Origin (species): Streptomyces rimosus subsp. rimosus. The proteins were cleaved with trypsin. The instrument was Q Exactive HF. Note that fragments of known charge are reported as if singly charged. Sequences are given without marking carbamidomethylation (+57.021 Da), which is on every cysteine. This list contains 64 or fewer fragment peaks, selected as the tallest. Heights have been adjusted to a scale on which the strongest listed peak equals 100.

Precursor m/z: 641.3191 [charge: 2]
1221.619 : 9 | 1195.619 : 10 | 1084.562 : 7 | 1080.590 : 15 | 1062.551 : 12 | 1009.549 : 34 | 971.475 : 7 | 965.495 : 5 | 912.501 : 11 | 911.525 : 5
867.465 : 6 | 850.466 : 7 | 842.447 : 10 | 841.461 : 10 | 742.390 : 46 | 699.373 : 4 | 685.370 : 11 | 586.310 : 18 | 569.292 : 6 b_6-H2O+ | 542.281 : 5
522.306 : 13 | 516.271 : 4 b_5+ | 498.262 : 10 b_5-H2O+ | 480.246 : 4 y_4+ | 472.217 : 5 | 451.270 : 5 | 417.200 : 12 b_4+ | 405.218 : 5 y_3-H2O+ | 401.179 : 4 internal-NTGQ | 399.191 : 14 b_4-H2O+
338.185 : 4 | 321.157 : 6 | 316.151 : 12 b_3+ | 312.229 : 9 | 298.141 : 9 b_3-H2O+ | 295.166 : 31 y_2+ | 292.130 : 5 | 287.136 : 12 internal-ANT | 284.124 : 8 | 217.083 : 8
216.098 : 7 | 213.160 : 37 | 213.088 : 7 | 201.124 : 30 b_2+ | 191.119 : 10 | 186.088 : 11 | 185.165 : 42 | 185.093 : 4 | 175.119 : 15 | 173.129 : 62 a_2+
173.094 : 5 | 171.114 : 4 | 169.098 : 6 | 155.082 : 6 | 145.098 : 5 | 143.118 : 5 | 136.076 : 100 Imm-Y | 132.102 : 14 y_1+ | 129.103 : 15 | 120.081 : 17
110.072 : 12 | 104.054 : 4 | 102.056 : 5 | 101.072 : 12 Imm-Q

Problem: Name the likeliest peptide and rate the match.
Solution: SIDTVANTGQYL [near certain, 99%]

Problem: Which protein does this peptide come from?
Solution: AAA ATPase forming ring-shaped complexes (arc, A0ABY3ZAC1), residues 577 to 588.

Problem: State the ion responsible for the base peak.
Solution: m/z 136.076, ion Imm-Y, the immonium ion of tyrosine.